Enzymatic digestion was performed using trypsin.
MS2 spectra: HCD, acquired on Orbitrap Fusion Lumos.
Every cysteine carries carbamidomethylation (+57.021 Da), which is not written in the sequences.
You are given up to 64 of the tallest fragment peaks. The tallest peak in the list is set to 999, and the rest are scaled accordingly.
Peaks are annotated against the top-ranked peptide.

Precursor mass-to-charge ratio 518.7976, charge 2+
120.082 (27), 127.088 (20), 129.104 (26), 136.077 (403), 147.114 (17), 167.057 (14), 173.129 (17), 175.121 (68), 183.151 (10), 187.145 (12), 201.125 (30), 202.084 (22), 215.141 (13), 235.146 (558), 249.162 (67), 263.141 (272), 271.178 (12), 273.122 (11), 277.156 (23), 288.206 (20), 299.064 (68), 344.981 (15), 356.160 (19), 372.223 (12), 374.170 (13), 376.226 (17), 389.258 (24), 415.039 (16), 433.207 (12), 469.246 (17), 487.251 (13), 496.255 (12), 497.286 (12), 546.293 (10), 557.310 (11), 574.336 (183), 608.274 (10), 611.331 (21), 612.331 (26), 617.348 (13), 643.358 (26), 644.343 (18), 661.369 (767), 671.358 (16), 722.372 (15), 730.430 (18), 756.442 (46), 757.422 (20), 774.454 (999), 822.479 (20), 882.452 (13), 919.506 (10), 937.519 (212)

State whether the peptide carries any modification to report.
No modifications to list.

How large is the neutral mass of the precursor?
Evaluating 2 × (m/z − 1.00728) gives 1035.581 Da.

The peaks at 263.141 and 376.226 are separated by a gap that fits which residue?
The peaks are 113.085 apart, matching leucine or isoleucine (L/I) with residue mass 113.084.

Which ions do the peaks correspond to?
175.121: y1, 288.206: y2, 389.258: y3, 574.336: y5, 661.369: y6, 774.454: y7, 937.519: y8, 263.141: b2, 376.226: b3, 271.178: y2-NH3, 372.223: y3-NH3, 557.310: y5-NH3, 643.358: y6-H2O, 644.343: y6-NH3, 756.442: y7-H2O, 757.422: y7-NH3, 919.506: y8-H2O, 235.146: a2, 173.129: internal LS-CO, 187.145: internal TI-CO, 201.125: internal LS, 215.141: internal TI, 249.162: internal YL-CO, 273.122: internal SGQ, 277.156: internal YL, 374.170: internal SGQT, 136.077: immonium Y

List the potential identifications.
VYLSGQTIR
Probability correct: 99%

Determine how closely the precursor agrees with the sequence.
The calculated m/z equals 518.7929; accordingly, the error equals +9.0 ppm.

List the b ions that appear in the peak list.
b2 and b3.

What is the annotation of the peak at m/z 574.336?
m/z 574.336 is identified as y5, representing the last 5 residues (GQTIR), charge 1+.